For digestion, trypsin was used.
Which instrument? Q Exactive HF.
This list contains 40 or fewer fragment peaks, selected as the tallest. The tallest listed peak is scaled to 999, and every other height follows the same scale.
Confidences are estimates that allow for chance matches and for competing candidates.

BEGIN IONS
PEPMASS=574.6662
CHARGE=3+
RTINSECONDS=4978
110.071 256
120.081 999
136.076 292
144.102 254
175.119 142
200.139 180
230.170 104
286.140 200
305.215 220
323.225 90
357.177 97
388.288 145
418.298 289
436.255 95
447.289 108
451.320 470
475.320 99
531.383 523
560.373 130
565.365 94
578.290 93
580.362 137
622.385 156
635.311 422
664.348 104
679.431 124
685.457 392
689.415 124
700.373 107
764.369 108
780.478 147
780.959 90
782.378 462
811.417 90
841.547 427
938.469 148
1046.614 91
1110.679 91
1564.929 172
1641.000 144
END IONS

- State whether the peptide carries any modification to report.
  Yes. Modification list: a TMTpro tag on the N-terminus.

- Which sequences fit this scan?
  [TMTpro]-LLPGVGVFGTGSSAR [secure, 99%]

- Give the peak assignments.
  - imm(F), 120.081
- y1, 175.119
- whole tag, 305.215
- b1, 418.298
- b2, 531.383
- y6, 578.290
- y7, 635.311
- b4, 685.457
- y8-18, 764.369
- y8, 782.378
- b6, 841.547
- y10, 938.469

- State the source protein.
  Glucose-fructose oxidoreductase domain-containing protein 2 (Gfod2, F7EU20), residues 3 to 17.